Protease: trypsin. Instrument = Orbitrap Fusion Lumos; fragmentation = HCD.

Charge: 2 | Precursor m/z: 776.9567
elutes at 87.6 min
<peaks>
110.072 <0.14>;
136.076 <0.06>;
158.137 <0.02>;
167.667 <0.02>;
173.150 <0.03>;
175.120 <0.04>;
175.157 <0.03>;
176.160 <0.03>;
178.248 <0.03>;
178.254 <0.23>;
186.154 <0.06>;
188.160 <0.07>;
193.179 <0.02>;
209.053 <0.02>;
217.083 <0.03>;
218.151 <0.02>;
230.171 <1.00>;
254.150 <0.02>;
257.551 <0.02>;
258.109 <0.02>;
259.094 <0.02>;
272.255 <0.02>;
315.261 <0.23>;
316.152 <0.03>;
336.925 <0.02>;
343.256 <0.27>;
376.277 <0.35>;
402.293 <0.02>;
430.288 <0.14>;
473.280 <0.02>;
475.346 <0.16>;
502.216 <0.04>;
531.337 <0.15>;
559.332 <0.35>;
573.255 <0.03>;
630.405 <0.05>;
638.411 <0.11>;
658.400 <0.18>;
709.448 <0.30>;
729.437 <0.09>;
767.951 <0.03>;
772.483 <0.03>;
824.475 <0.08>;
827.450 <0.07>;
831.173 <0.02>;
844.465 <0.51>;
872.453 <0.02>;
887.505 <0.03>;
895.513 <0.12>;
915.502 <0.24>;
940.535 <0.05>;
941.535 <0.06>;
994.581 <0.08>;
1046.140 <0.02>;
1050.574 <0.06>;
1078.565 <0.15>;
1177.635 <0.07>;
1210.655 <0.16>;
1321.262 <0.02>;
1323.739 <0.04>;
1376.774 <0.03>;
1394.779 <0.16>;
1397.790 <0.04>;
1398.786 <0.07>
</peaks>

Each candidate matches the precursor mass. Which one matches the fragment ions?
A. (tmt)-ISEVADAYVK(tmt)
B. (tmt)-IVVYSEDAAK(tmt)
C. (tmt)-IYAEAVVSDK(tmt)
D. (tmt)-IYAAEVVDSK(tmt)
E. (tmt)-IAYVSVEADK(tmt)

A - (tmt)-ISEVADAYVK(tmt).

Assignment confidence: very strong
Interpreted peaks: 136.076 immonium Y; 217.083 int SE; 230.171 tag ion; 258.109 int ADA; 315.261 a1; 316.152 int SEV; 343.256 b1; 376.277 y1; 402.293 a2; 430.288 b2; 475.346 y2; 531.337 a3; 559.332 b3; 630.405 a4; 638.411 y3; 658.400 b4; 709.448 y4; 729.437 b5; 767.951 prec-H2O^2; 824.475 y5; 844.465 b6; 887.505 a7; 895.513 y6; 915.502 b7; 994.581 y7; 1050.574 a8; 1078.565 b8; 1177.635 b9; 1210.655 y9